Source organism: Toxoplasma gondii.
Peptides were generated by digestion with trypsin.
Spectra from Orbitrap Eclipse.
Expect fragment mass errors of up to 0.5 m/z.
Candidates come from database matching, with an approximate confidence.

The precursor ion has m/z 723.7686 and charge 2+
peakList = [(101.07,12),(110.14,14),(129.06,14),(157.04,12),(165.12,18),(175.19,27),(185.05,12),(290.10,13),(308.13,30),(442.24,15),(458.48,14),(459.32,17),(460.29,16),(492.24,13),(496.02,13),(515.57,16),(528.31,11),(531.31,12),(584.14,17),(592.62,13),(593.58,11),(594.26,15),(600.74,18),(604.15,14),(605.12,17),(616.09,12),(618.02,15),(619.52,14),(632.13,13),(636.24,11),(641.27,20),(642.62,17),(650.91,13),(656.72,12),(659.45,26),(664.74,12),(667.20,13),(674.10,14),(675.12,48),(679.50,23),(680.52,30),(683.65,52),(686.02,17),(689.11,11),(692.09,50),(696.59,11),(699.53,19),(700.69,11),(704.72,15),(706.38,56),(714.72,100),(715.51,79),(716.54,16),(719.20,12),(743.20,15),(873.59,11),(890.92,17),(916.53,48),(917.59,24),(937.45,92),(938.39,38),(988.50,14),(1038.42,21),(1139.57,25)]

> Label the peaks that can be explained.
precursor-H2O++ = 714.72 | y8+ = 937.45 | y8+ isotope = 938.39 | y6+ = 680.52 | b2+ = 308.13 | y1+ = 175.19 | y10+ = 1139.57 | y9+ = 1038.42 | b4-H2O+ = 492.24 | b2-H2O+ = 290.10

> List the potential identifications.
M(+15.99)C(+57.02)TTPC(+57.02)SSTDDR (prob. 0.99)